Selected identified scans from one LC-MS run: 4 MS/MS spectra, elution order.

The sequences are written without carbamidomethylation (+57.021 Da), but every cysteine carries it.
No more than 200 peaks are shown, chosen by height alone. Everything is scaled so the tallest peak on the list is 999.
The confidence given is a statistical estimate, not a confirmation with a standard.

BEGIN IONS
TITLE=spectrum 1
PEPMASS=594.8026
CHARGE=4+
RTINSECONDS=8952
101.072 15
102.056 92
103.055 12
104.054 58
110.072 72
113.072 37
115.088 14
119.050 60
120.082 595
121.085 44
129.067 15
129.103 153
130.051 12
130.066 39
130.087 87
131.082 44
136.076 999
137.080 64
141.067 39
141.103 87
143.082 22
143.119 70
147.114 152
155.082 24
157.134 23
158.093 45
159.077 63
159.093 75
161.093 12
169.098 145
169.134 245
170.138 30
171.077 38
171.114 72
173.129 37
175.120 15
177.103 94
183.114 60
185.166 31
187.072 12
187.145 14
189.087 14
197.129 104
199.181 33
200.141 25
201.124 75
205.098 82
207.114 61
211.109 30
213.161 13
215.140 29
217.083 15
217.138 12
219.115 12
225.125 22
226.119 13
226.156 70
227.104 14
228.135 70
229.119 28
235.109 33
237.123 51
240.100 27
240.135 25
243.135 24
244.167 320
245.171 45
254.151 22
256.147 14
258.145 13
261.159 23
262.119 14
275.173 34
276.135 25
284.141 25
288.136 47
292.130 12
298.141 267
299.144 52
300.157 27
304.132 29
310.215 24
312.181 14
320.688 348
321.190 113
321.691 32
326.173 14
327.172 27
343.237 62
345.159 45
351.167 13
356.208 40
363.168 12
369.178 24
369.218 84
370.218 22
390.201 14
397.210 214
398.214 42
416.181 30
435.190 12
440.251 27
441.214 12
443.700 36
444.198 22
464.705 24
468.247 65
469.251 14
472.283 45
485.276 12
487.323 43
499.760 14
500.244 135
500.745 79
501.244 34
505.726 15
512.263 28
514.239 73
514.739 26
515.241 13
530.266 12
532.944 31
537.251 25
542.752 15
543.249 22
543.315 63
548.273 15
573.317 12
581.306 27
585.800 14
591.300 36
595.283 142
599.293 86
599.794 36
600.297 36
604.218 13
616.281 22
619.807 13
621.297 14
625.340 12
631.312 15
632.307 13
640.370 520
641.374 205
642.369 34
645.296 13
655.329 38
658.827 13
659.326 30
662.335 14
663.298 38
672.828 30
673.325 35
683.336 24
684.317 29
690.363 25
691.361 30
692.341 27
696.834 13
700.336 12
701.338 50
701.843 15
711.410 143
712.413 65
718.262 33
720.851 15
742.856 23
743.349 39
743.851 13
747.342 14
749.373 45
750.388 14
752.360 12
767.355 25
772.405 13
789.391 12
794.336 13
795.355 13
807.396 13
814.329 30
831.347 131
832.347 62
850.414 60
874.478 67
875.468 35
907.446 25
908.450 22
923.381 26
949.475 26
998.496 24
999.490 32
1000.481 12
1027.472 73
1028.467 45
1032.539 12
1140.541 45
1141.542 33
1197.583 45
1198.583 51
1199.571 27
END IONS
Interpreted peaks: y(1) +K 147.114 | y(2) +P 244.167 | y(3) +V 343.237 | y(4) +E 472.283 | y(5) +A 543.315 | y(6) +P 640.370 | y(6)²⁺ 320.688 | y(7) +A 711.410 | y(7)²⁺ 356.208 | y(8) +Y 874.478 | y(10) +GT 1032.539 | b(2) +LN 228.135 | b(5) +DGH 537.251 | b(6) +F 684.317 | b(7) +M(ox) 831.347 | b(7)²⁺ 416.181 | b(8)²⁺ +P 464.705 | b(9) +V 1027.472 | b(9)²⁺ 514.239 | b(10) +L 1140.541 | b(11) +G 1197.583 | b(11)²⁺ 599.293 | b(12)²⁺ +F 672.828 | b(13)²⁺ +G 701.338 | y(1)-H2O 129.103 | y(1)-NH3 130.087 | y(2)-H2O 226.156 | y(6)-NH3²⁺ 312.181 | y(11)-H2O²⁺ 581.306 | b(2)-NH3 211.109 | b(7)-CH4SO 767.355 | b(7)-NH3 814.329 | b(9)-NH3²⁺ 505.726 | b(13)-H2O²⁺ 692.341 | b(14)-H2O²⁺ 742.856 | b(14)-NH3²⁺ 743.349 | a(2) 200.141 | int. GT-CO 131.082 | int. GT-H2O 141.067 | int. AP-CO 141.103 | int. LG-CO 143.119 | int. GT 159.077 | int. AP 169.098 | int. PV-CO 169.134 | int. LG 171.114 | int. GF-CO 177.103 | int. VL-CO 185.166 | int. PV 197.129 | int. EV-CO 201.124 | int. GF 205.098 | int. YA-CO 207.114 | int. VL 213.161 | int. EV 229.119 | int. YA 235.109 | int. APA 240.135 | int. GFG 262.119 | int. PAE 298.141 | int. AEV 300.157 | int. PVL 310.215 | int. EVP 326.173 | int. GFGT 363.168 | int. APAE 369.178 | int. PAEV 397.210 | imm E 102.056 | imm M 104.054 | imm H 110.072 | imm F 120.082 | imm Y 136.076 | imm F M+1 121.085 | imm Y M+1 137.080 | int. PV-CO M+1 170.138 | y(2) M+1 245.171 | int. PAE M+1 299.144 | y(6)²⁺ M+1 321.190 | y(6)²⁺ M+2 321.691 | int. PAEV M+1 398.214 | b(9)²⁺ M+1 514.739 | b(9)²⁺ M+2 515.241 | b(11)²⁺ M+1 599.794 | b(11)²⁺ M+2 600.297 | y(6) M+1 641.374 | b(12)²⁺ M+1 673.325 | b(13)²⁺ M+1 701.843 | y(7) M+1 712.413 | b(14)-NH3²⁺ M+1 743.851 | b(7) M+1 832.347 | b(9) M+1 1028.467 | b(10) M+1 1141.542 | b(11) M+1 1198.583
Likeliest peptide: LNDGHFM(ox)PVLGFGTYAPAEVPK, almost certain
Elemental formula: C110H162N26O31S | Order not shown by the fragments: L1-N2, D3-H5

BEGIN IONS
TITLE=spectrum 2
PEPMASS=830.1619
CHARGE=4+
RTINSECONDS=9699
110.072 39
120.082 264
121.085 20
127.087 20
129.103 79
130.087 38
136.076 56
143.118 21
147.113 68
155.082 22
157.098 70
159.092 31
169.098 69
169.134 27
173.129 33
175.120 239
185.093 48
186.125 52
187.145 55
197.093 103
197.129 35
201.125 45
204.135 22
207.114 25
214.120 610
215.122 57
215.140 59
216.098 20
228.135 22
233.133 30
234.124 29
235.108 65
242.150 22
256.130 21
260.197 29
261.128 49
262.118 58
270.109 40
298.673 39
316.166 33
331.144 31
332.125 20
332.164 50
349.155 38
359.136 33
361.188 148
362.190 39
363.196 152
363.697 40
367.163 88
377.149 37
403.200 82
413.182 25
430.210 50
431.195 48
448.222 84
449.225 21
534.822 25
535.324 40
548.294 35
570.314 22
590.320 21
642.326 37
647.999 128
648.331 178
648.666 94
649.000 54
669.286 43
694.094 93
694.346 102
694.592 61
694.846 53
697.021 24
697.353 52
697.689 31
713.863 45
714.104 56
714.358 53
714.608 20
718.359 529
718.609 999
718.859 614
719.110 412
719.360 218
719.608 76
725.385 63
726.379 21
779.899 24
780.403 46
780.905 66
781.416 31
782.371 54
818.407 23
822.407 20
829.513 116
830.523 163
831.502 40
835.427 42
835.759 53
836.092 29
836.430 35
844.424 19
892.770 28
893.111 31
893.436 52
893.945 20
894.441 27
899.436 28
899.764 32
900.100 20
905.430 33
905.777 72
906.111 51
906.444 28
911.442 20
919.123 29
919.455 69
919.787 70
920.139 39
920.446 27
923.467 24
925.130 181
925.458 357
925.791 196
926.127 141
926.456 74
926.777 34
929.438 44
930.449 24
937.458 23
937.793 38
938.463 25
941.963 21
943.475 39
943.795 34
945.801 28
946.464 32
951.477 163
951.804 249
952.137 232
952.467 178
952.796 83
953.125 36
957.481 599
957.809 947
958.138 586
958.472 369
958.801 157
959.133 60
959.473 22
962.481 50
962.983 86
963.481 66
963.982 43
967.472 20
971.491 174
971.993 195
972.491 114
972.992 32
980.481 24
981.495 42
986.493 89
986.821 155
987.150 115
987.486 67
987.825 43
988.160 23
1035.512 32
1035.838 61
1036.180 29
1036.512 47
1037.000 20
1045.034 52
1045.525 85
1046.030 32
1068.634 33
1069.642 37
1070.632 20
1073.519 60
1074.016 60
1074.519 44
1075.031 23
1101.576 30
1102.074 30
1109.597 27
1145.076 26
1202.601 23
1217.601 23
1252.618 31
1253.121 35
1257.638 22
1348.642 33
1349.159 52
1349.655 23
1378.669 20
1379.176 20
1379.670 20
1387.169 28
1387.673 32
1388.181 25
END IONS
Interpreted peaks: y(1) +R 175.120 | y(4)²⁺ +QHR 298.673 | y(5) +E 725.385 | y(5)²⁺ 363.196 | y(8)²⁺ +RVD 548.294 | y(15)²⁺ 971.491 | y(15)³⁺ 647.999 | y(16)²⁺ +F 1045.034 | y(16)³⁺ 697.021 | y(17)²⁺ +L 1101.576 | y(18)²⁺ +S 1145.076 | y(20)²⁺ +TN 1252.618 | y(20)³⁺ 835.427 | y(22)³⁺ +GD 892.770 | y(23)²⁺ +P 1387.169 | y(23)³⁺ 925.130 | y(24)³⁺ +P 957.481 | y(25)³⁺ +S 986.493 | y(26)³⁺ +F 1035.512 | y(27)³⁺ +N 1073.519 | b(2) +VN 214.120 | b(3) +F 361.188 | b(4) +S 448.222 | b(6) +PP 642.326 | y(6)-H2O 822.407 | y(15)-H2O²⁺ 962.481 | y(15)-NH3²⁺ 962.983 | y(23)-NH3²⁺ 1378.669 | b(2)-NH3 197.093 | b(4)-H2O 430.210 | b(4)-NH3 431.195 | a(2) 186.125 | int. PGT 256.130 | int. PGD 270.109 | int. NFS-H2O 331.144 | int. FSP 332.164 | int. NFS 349.155 | int. PPGD 367.163 | int. FPGT 403.200 | int. PGTWYL 718.359 | imm H 110.072 | imm F 120.082 | imm Y 136.076 | imm W 159.092 | imm F M+1 121.085 | b(2) M+1 215.122 | b(3) M+1 362.190 | y(5)²⁺ M+1 363.697 | b(4) M+1 449.225 | y(15)³⁺ M+1 648.331 | y(15)³⁺ M+2 648.666 | y(15)³⁺ M+3 649.000 | y(16)³⁺ M+1 697.353 | y(16)³⁺ M+2 697.689 | y(20)³⁺ M+1 835.759 | y(20)³⁺ M+2 836.092 | y(20)³⁺ M+3 836.430 | y(22)³⁺ M+1 893.111 | y(23)³⁺ M+1 925.458 | y(23)³⁺ M+2 925.791 | y(23)³⁺ M+3 926.127 | y(24)³⁺ M+1 957.809 | y(24)³⁺ M+2 958.138 | y(24)³⁺ M+3 958.472 | y(15)-NH3²⁺ M+1 963.481 | y(15)-NH3²⁺ M+2 963.982 | y(15)²⁺ M+1 971.993 | y(15)²⁺ M+2 972.491 | y(15)²⁺ M+3 972.992 | y(25)³⁺ M+1 986.821 | y(25)³⁺ M+2 987.150 | y(25)³⁺ M+3 987.486 | y(26)³⁺ M+1 1035.838 | y(26)³⁺ M+2 1036.180 | y(26)³⁺ M+3 1036.512 | y(17)²⁺ M+1 1102.074 | y(20)²⁺ M+1 1253.121 | y(23)-NH3²⁺ M+1 1379.176 | y(23)-NH3²⁺ M+2 1379.670 | y(23)²⁺ M+1 1387.673 | y(23)²⁺ M+2 1388.181
Likeliest peptide: VNFSPPGDTNSLFPGTWYLERVDEQHRR, almost certain
Elemental formula: C148H217N43O45 | Order not shown by the fragments: G7-D8, T9-N10, P14-E20, R21-D23, Q25-R27

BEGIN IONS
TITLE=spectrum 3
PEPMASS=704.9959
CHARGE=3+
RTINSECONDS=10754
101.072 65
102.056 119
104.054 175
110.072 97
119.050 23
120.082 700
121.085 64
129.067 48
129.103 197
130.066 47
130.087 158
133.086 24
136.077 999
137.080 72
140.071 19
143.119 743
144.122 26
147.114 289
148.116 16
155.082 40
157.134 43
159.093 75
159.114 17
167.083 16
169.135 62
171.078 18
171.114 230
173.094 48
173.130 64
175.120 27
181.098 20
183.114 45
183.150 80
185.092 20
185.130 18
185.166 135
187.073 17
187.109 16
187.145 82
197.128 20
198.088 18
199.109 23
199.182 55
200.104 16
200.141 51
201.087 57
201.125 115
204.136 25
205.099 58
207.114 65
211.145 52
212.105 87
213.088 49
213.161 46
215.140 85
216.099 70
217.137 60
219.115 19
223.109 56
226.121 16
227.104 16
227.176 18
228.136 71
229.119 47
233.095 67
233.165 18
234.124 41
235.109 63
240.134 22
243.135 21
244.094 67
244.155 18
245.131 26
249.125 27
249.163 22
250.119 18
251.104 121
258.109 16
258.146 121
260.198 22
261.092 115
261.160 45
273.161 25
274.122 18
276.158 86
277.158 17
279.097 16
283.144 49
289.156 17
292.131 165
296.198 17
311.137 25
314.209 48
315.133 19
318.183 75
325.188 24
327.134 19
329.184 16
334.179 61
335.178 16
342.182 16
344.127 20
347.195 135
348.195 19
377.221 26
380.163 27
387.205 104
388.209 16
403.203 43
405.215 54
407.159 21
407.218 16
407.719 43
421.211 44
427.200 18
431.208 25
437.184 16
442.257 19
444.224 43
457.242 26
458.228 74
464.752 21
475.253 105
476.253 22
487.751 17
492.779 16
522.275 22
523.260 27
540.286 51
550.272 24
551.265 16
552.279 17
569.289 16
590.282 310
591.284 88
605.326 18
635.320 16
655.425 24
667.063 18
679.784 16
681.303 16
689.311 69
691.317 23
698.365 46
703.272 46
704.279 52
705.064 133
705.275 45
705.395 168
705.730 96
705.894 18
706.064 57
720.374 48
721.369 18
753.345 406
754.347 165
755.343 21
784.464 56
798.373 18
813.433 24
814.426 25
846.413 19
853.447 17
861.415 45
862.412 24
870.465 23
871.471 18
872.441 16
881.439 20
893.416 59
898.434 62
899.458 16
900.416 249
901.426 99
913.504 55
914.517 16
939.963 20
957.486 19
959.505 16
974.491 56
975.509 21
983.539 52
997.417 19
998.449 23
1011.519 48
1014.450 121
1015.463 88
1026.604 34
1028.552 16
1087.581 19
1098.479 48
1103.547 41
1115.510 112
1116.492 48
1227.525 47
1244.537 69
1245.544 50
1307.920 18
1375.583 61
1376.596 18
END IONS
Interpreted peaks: y(1) +K 147.114 | y(2) +E 276.158 | y(3) +A 347.195 | y(4) +Q 475.253 | y(5) +D 590.282 | y(6) +Y 753.345 | y(7) +F 900.416 | y(8) +N 1014.450 | y(9) +T 1115.510 | y(10) +E 1244.537 | y(11) +M 1375.583 | b(2) +GI 171.114 | b(3) +Y 334.179 | b(4) +S 421.211 | y(1)-H2O 129.103 | y(1)-NH3 130.087 | y(2)-H2O 258.146 | y(2)-NH3²⁺ 130.066 | y(3)-H2O 329.184 | y(4)-H2O 457.242 | y(4)-NH3 458.228 | y(9)-NH3 1098.479 | y(10)-NH3 1227.525 | y(11)-NH3²⁺ 679.784 | b(4)-H2O 403.203 | b(5)-H2O 550.272 | b(7)-H2O 720.374 | a(2) 143.119 | int. AE-CO 173.094 | int. TN-H2O 198.088 | int. QA 200.104 | int. AE 201.087 | int. FG 205.099 | int. SF-CO 207.114 | int. TN 216.099 | int. LM-CO 217.137 | int. YS-CO 223.109 | int. ME-CO 233.095 | int. SF 235.109 | int. DQ 244.094 | int. LM 245.131 | int. IY-CO 249.163 | int. YS 251.104 | int. ME 261.092 | int. SFG-H2O 274.122 | int. IY 277.158 | int. YD 279.097 | int. SFG 292.131 | int. DQA 315.133 | int. FGL 318.183 | int. SFGL 405.215 | int. YDQ 407.159 | imm Q 101.072 | imm E 102.056 | imm M 104.054 | imm F 120.082 | imm Y 136.077 | imm F M+1 121.085 | imm Y M+1 137.080 | a(2) M+1 144.122 | y(1) M+1 148.116 | y(3) M+1 348.195 | y(4) M+1 476.253 | y(5) M+1 591.284 | y(6) M+1 754.347 | y(7) M+1 901.426 | y(10) M+1 1245.544 | y(11) M+1 1376.596
Likeliest peptide: GIYSFGLMETNFYDQAEK, almost certain
Elemental formula: C96H137N21O31S | Order not shown by the fragments: G1-I2, F5-L7

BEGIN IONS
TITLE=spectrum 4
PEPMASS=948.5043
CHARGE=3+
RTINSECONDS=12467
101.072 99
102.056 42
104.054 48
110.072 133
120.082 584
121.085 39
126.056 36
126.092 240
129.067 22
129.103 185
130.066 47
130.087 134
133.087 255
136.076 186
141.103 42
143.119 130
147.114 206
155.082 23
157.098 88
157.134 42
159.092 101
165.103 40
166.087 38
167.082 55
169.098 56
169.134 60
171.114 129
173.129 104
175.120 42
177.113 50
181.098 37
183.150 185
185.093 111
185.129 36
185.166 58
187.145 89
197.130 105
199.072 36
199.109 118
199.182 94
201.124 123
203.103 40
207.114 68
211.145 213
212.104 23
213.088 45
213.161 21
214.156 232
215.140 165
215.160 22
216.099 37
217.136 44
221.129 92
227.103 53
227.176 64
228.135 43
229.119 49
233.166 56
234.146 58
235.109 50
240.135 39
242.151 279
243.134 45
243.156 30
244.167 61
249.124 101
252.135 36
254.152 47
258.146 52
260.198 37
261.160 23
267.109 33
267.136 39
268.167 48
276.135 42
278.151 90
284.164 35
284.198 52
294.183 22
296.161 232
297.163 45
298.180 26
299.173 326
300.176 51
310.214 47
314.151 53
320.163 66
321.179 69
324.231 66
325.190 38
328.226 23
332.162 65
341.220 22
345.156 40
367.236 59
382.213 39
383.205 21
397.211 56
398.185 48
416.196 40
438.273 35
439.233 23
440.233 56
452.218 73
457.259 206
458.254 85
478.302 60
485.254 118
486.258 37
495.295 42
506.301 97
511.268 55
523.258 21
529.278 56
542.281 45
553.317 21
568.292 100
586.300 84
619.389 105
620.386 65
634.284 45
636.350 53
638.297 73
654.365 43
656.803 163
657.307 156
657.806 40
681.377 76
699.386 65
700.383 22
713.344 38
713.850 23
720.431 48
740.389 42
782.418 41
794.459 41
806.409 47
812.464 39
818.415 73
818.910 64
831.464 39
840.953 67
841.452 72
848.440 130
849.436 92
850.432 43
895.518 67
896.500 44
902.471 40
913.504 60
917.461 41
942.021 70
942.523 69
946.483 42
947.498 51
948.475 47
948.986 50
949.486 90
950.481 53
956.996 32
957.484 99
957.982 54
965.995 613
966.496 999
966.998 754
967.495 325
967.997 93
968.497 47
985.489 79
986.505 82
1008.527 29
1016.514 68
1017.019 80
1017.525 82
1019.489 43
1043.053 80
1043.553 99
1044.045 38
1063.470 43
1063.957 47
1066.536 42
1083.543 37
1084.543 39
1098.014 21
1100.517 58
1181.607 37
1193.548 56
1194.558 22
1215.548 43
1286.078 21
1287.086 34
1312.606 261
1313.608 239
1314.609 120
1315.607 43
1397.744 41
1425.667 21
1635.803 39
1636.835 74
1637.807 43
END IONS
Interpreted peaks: y(1) +K 147.114 | y(2) +S 234.146 | y(3) +S 321.179 | y(4) +M 452.218 | y(5) +W 638.297 | y(7) +PL 848.440 | y(8) +H 985.489 | y(9) +D 1100.517 | y(10) +D 1215.548 | y(11) +P 1312.606 | y(11)²⁺ 656.803 | y(12) +I 1425.667 | y(12)²⁺ 713.344 | y(14) +PI 1635.803 | y(14)²⁺ 818.415 | y(16)²⁺ +PT 917.461 | y(17)²⁺ +P 965.995 | y(18)²⁺ +T 1016.514 | b(1) +(ac)-K 171.114 | b(2) +A 242.151 | b(3) +G 299.173 | b(4) +W 485.254 | b(4)²⁺ 243.134 | b(5) +T 586.300 | b(6) +I 699.386 | b(7) +I 812.464 | b(8) +T 913.504 | b(8)²⁺ 457.259 | y(1)-H2O 129.103 | y(1)-NH3 130.087 | y(17)-H2O²⁺ 956.996 | y(17)-NH3²⁺ 957.484 | b(5)-H2O 568.292 | b(6)-H2O 681.377 | b(7)-H2O 794.459 | b(8)-H2O 895.518 | b(8)-NH3 896.500 | a(1) 143.119 | a(2) 214.156 | int. TPP-H2O 278.151 | int. TPP 296.161 | int. TII-H2O 310.214 | int. PII 324.231 | int. TII 328.226 | int. GWT 345.156 | int. TPPT 397.211 | int. AGWT 416.196 | int. PPTPI 506.301 | imm M 104.054 | imm H 110.072 | imm W 159.092 | a(2) M+1 215.160 | b(2) M+1 243.156 | int. TPP M+1 297.163 | b(3) M+1 300.176 | b(4) M+1 486.258 | y(11)²⁺ M+1 657.307 | y(11)²⁺ M+2 657.806 | y(12)²⁺ M+1 713.850 | y(14)²⁺ M+1 818.910 | y(17)-NH3²⁺ M+1 957.982 | y(17)²⁺ M+1 966.496 | y(17)²⁺ M+2 966.998 | y(17)²⁺ M+3 967.495 | y(18)²⁺ M+1 1017.019 | y(18)²⁺ M+2 1017.525 | y(11) M+1 1313.608 | y(11) M+2 1314.609 | y(11) M+3 1315.607
Likeliest peptide: (ac)-KAGWTIITPPTPIIPDDHPLWMSSK, almost certain
Elemental formula: C133H203N31O36S | Order not shown by the fragments: P10-T11, P12-I13, P19-L20

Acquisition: Sample species: Homo sapiens. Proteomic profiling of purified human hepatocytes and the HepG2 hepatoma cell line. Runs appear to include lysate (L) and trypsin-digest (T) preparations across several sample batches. Conditions of this sample: method: Q Exactive, LC-MS/MS. Proteins were digested with trypsin. Tandem mass spectra were obtained by HCD.